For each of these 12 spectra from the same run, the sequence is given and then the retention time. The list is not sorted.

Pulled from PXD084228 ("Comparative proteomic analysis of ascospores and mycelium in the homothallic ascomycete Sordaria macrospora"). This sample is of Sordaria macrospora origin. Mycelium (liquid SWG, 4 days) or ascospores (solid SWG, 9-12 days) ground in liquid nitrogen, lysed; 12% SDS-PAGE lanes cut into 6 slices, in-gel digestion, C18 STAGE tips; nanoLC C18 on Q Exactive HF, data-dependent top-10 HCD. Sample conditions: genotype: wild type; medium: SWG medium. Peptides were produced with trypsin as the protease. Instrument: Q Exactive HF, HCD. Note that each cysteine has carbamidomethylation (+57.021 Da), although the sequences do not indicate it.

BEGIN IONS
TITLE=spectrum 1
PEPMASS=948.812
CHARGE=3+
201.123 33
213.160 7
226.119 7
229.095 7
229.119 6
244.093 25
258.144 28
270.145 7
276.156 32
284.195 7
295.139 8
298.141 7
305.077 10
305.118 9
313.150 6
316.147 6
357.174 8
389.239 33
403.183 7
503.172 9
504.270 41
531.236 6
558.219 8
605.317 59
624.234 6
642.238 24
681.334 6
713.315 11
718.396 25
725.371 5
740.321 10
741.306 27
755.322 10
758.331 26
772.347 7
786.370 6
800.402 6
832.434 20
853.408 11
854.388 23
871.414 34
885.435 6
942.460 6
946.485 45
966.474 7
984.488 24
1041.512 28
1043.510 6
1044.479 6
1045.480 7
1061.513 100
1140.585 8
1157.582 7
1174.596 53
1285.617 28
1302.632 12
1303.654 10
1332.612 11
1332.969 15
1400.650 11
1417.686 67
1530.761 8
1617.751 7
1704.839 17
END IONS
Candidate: VTDGNDGVIIGVSSIDQLDNNLTDLEK
Probability: 99%
Runners-up: none
Fragment matches:
- 276.156: y2
- 389.239: y3
- 504.270: y4
- 605.317: y5
- 718.396: y6
- 832.434: y7
- 946.485: y8
- 1061.513: y9
- 1174.596: y10
- 1302.632: y11
- 1417.686: y12
- 1530.761: y13
- 1704.839: y15
- 201.123: b2
- 316.147: b3
- 758.331: b8
- 871.414: b9
- 984.488: b10
- 1041.512: b11
- 1140.585: b12
- 258.144: y2-H2O
- 1043.510: y9-H2O
- 1044.479: y9-NH3
- 1157.582: y10-NH3
- 1285.617: y11-NH3
- 1400.650: y12-NH3
- 800.402: y14-H2O^2+
- 298.141: b3-H2O
- 642.238: b7-NH3
- 740.321: b8-H2O
- 741.306: b8-NH3
- 853.408: b9-H2O
- 854.388: b9-NH3
- 966.474: b10-H2O
- 213.160: internal-VI
- 229.095: internal-NN
- 229.119: internal-ID
- 244.093: internal-DQ
- 284.195: internal-IIG
- 357.174: internal-IDQ
- 403.183: internal-SSID
- 1045.480: y9-NH3 M+1
Retention time: 76.9 min

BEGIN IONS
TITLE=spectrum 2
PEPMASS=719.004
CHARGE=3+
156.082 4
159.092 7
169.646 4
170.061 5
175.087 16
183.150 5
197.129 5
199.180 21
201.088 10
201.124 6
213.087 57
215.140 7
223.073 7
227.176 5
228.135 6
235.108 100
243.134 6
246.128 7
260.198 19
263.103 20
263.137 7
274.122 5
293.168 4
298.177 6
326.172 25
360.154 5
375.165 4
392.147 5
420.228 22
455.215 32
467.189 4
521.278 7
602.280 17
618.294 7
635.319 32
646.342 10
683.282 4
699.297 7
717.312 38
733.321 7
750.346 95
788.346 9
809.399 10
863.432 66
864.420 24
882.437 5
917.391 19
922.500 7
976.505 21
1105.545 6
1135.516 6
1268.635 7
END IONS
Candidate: DFPDIEFDAELLDNTCLK
Probability: 99%
Runners-up: none
Fragment matches:
- 260.198: y2
- 420.228: y3
- 521.278: y4
- 635.319: y5
- 750.346: y6
- 863.432: y7
- 976.505: y8
- 1105.545: y9
- 263.103: b2
- 360.154: b3
- 717.312: b6
- 618.294: y5-NH3
- 733.321: y6-NH3
- 699.297: b6-H2O
- 235.108: a2
- 199.180: internal-LL-CO
- 201.088: internal-AE
- 213.087: internal-PD
- 215.140: internal-IE-CO
- 227.176: internal-LL
- 243.134: internal-IE
- 246.128: internal-CL-CO
- 274.122: internal-CL
- 326.172: internal-PDI
- 392.147: internal-EFD
- 455.215: internal-PDIE
- 602.280: internal-PDIEF
Retention time: 83.1 min

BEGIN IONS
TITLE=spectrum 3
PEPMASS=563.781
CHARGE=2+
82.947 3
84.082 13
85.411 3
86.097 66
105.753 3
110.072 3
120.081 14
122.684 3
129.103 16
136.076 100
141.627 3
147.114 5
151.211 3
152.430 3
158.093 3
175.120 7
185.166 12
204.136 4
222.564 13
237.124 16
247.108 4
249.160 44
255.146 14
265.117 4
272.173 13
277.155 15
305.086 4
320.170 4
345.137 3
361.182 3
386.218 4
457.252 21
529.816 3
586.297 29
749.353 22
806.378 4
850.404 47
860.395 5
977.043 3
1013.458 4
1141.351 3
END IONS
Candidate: LYTYEANPR
Probability: 99%
Runners-up: none
Fragment matches:
- 175.120: y1
- 272.173: y2
- 386.218: y3
- 457.252: y4
- 586.297: y5
- 749.353: y6
- 850.404: y7
- 1013.458: y8
- 277.155: b2
- 158.093: y1-NH3
- 255.146: y2-NH3
- 249.160: a2
- 237.124: internal-YT-CO
- 247.108: internal-YT-H2O
- 265.117: internal-YT
- 86.097: imm. L/I
- 136.076: imm. Y
Retention time: 20.4 min

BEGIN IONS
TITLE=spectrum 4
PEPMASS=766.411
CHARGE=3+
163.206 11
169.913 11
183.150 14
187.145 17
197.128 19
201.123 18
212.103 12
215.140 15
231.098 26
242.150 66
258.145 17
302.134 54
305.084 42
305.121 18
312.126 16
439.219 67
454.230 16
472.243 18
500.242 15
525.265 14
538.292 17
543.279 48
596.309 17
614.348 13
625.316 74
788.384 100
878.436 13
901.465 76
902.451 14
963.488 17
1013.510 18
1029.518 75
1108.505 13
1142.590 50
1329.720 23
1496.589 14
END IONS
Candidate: AAVTEAIGSQNLLQIYSVYEK
Probability: 99%
Runners-up: none
Fragment matches:
- 439.219: y3
- 538.292: y4
- 625.316: y5
- 788.384: y6
- 901.465: y7
- 1029.518: y8
- 1142.590: y9
- 242.150: b3
- 472.243: b5
- 543.279: b6
- 258.145: y2-H2O
- 454.230: b5-H2O
- 525.265: b6-H2O
- 201.123: internal-VT
- 231.098: internal-TE
- 302.134: internal-TEA
Retention time: 69.8 min

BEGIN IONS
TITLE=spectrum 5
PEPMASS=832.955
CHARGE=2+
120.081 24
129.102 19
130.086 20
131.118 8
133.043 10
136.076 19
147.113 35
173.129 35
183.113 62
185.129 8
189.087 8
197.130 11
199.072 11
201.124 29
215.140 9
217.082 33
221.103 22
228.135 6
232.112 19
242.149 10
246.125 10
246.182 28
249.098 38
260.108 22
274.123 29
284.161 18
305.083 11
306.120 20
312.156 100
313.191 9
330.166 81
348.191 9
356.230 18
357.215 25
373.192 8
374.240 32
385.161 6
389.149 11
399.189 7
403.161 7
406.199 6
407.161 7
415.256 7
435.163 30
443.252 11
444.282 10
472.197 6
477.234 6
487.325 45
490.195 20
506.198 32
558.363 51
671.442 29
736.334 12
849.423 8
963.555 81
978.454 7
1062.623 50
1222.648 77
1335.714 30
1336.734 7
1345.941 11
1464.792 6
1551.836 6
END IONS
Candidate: ISELCVEYLALQVK
Probability: 99%
Runners-up: none
Fragment matches:
- 147.113: y1
- 246.182: y2
- 374.240: y3
- 487.325: y4
- 558.363: y5
- 671.442: y6
- 963.555: y8
- 1062.623: y9
- 1222.648: y10
- 1464.792: y12
- 201.124: b2
- 330.166: b3
- 443.252: b4
- 129.102: y1-H2O
- 130.086: y1-NH3
- 356.230: y3-H2O
- 357.215: y3-NH3
- 183.113: b2-H2O
- 312.156: b3-H2O
- 173.129: a2
- 415.256: a4
- 185.129: internal-LA
- 189.087: internal-SE-CO
- 199.072: internal-SE-H2O
- 217.082: internal-SE
- 228.135: internal-QV
- 232.112: internal-CV-CO
- 242.149: internal-LQ
- 260.108: internal-CV
- 274.123: internal-LC
- 313.191: internal-ALQ
- 348.191: internal-YLA
- 373.192: internal-LCV
- 389.149: internal-CVE
- 406.199: internal-EYL
- 477.234: internal-EYLA
- 490.195: internal-SELC
- 133.043: imm. C(cam)
- 136.076: imm. Y
Retention time: 64.6 min

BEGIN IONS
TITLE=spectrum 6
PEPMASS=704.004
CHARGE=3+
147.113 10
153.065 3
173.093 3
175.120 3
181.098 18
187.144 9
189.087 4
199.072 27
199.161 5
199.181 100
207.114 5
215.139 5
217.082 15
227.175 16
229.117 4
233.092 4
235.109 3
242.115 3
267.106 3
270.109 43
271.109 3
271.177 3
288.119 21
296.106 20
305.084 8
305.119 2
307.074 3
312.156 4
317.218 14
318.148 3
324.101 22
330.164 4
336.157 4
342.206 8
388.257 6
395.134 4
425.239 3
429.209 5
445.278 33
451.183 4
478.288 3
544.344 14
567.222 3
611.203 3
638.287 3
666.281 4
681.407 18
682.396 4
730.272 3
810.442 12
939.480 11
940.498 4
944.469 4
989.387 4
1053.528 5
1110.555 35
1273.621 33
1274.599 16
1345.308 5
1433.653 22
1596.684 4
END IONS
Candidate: LIDTAYCYGNEEHVGAGLK
Probability: 99%
Runners-up: none
Fragment matches:
- 147.113: y1
- 317.218: y3
- 388.257: y4
- 445.278: y5
- 544.344: y6
- 681.407: y7
- 810.442: y8
- 939.480: y9
- 1053.528: y10
- 1110.555: y11
- 1273.621: y12
- 1433.653: y13
- 1596.684: y14
- 227.175: b2
- 342.206: b3
- 425.239: b4-H2O
- 199.181: a2
- 173.093: internal-TA
- 189.087: internal-DT-CO
- 199.072: internal-DT-H2O
- 207.114: internal-AY-CO
- 217.082: internal-DT
- 229.117: internal-ID
- 235.109: internal-AY
- 270.109: internal-DTA-H2O
- 288.119: internal-DTA
- 296.106: internal-YC-CO
- 312.156: internal-IDT-H2O
- 318.148: internal-TAY-H2O
- 324.101: internal-YC
- 330.164: internal-IDT
- 336.157: internal-TAY
- 451.183: internal-DTAY
Retention time: 32.7 min

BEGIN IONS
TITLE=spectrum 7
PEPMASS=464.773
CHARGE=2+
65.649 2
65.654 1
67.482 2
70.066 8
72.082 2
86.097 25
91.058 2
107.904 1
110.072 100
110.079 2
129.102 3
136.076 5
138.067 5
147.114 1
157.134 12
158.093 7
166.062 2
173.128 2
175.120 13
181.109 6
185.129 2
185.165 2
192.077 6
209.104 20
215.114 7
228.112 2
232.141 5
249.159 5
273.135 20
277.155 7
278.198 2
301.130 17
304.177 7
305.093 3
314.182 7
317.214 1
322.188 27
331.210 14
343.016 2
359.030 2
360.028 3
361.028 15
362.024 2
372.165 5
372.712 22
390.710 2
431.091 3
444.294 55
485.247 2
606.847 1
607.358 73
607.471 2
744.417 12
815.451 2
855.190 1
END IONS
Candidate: LAHYIVGR
Probability: 99%
Runners-up: none
Fragment matches:
- 175.120: y1
- 232.141: y2
- 331.210: y3
- 444.294: y4
- 607.358: y5
- 744.417: y6
- 372.712: y6^2+
- 815.451: y7
- 185.129: b2
- 322.188: b3
- 485.247: b4
- 158.093: y1-NH3
- 215.114: y2-NH3
- 314.182: y3-NH3
- 157.134: a2
- 181.109: internal-AH-CO
- 209.104: internal-AH
- 249.159: internal-YI-CO
- 273.135: internal-HY-CO
- 277.155: internal-YI
- 301.130: internal-HY
- 372.165: internal-AHY
- 72.082: imm. V
- 86.097: imm. L/I
- 110.072: imm. H
- 136.076: imm. Y
Retention time: 17.5 min

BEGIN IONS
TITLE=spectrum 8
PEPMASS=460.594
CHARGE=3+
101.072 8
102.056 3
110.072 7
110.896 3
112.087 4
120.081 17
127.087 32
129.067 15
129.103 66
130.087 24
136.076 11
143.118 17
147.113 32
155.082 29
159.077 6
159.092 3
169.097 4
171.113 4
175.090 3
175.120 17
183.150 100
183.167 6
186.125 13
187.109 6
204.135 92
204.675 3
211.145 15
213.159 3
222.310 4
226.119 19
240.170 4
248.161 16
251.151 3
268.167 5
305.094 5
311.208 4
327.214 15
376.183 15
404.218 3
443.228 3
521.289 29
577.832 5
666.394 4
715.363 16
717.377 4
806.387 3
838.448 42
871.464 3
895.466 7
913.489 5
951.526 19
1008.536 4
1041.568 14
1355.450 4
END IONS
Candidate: AGPIGIRPLEGDGK
Probability: 99%
Runners-up: none
Fragment matches:
- 147.113: y1
- 204.135: y2
- 376.183: y4
- 715.363: y7
- 871.464: y8
- 1041.568: y10
- 521.289: y10^2+
- 577.832: y11^2+
- 129.067: b2
- 226.119: b3
- 129.103: y1-H2O
- 130.087: y1-NH3
- 186.125: y2-H2O
- 187.109: y2-NH3
- 101.072: a2
- 268.167: internal-GPI
- 327.214: internal-GIR
- 102.056: imm. E
- 112.087: imm. R-NH3
Retention time: 24.6 min

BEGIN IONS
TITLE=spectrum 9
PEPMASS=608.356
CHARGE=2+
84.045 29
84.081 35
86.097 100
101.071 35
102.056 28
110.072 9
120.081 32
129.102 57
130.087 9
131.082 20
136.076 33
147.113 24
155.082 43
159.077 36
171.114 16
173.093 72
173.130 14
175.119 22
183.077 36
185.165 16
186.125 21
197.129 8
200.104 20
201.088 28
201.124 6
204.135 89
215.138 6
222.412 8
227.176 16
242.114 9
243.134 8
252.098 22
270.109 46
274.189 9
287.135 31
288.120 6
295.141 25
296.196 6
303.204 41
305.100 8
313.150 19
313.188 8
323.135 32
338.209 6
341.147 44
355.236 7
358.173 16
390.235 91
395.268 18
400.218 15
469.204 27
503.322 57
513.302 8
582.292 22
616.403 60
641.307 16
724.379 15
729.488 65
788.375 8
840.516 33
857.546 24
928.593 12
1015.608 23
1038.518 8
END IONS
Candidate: EASAQLLLSVGK
Probability: 99%
Runners-up: none
Fragment matches:
- 147.113: y1
- 204.135: y2
- 303.204: y3
- 390.235: y4
- 503.322: y5
- 616.403: y6
- 729.488: y7
- 857.546: y8
- 928.593: y9
- 1015.608: y10
- 201.088: b2
- 288.120: b3
- 129.102: y1-H2O
- 130.087: y1-NH3
- 186.125: y2-H2O
- 840.516: y8-NH3
- 183.077: b2-H2O
- 270.109: b3-H2O
- 341.147: b4-H2O
- 469.204: b5-H2O
- 582.292: b6-H2O
- 102.056: a1
- 173.093: a2
- 131.082: internal-AS-CO
- 159.077: internal-AS
- 173.130: internal-LS-CO
- 200.104: internal-AQ
- 201.124: internal-LS
- 227.176: internal-LL
- 287.135: internal-SAQ
- 313.188: internal-AQL
- 355.236: internal-QLL
- 358.173: internal-ASAQ
- 400.218: internal-SAQL
- 84.045: imm. E-H2O
- 84.081: imm. K-NH3
- 86.097: imm. L/I
- 101.071: imm. Q
Retention time: 42.7 min

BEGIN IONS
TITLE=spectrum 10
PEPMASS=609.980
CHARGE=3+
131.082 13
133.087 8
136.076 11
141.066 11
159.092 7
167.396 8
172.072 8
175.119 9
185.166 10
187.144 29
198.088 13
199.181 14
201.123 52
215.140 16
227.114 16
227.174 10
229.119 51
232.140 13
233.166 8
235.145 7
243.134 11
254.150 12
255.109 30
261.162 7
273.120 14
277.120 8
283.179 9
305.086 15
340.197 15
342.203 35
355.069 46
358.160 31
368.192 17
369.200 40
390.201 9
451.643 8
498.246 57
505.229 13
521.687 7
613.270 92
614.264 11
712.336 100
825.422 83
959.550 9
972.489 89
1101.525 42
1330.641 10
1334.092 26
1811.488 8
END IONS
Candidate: GGGTLLDLEFLVDEHGR
Probability: 99%
Runners-up: none
Fragment matches:
- 175.119: y1
- 232.140: y2
- 369.200: y3
- 498.246: y4
- 613.270: y5
- 712.336: y6
- 825.422: y7
- 972.489: y8
- 1101.525: y9
- 172.072: b3
- 273.120: b4
- 255.109: b4-H2O
- 368.192: b5-H2O
- 187.144: internal-TL-CO
- 199.181: internal-LL-CO
- 201.123: internal-LD-CO
- 215.140: internal-TL
- 227.174: internal-LL
- 229.119: internal-LD
- 233.166: internal-FL-CO
- 243.134: internal-LE
- 261.162: internal-FL
- 277.120: internal-EF
- 342.203: internal-LLD
- 358.160: internal-DLE
- 390.201: internal-LEF
- 505.229: internal-DLEF
Retention time: 66.8 min

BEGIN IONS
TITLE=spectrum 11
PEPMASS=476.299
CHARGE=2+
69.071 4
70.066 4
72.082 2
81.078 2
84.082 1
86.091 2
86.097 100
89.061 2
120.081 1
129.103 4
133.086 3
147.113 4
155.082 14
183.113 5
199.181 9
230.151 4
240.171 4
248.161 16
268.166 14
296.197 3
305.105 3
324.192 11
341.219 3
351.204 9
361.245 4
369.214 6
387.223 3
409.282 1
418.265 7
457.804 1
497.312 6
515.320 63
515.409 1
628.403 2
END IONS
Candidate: (-17.03)-QVLIPGLTK
Probability: 99%
Runners-up: none
Fragment matches:
- 147.113: y1
- 248.161: y2
- 361.245: y3
- 418.265: y4
- 515.320: y5
- 628.403: y6
- 324.192: b3
- 129.103: y1-H2O
- 230.151: y2-H2O
- 497.312: y5-H2O
- 183.113: a2
- 296.197: a3
- 155.082: internal-PG
- 268.166: internal-IPG
- 369.214: internal-PGLT
- 70.066: imm. P
- 72.082: imm. V
- 84.082: imm. K-NH3
- 86.097: imm. L/I
Retention time: 70.3 min

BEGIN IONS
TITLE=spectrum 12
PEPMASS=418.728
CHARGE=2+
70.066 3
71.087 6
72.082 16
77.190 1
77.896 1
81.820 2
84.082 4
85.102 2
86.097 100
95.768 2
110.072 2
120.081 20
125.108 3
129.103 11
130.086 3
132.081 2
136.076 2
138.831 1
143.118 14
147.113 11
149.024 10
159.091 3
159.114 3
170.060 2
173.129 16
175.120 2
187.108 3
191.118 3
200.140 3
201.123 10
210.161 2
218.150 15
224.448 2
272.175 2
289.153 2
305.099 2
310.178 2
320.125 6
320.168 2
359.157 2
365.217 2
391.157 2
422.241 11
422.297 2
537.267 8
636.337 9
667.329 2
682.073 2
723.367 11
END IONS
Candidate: LSVDGFAK
Probability: 90%
Runners-up: none
Fragment matches:
- 147.113: y1
- 218.150: y2
- 365.217: y3
- 422.241: y4
- 537.267: y5
- 636.337: y6
- 723.367: y7
- 201.123: b2
- 129.103: y1-H2O
- 130.086: y1-NH3
- 200.140: y2-H2O
- 173.129: a2
- 159.114: internal-SV-CO
- 187.108: internal-SV
- 320.125: internal-DGF
- 359.157: internal-SVDG
- 72.082: imm. V
- 84.082: imm. K-NH3
- 86.097: imm. L/I
- 120.081: imm. F
Retention time: 26.2 min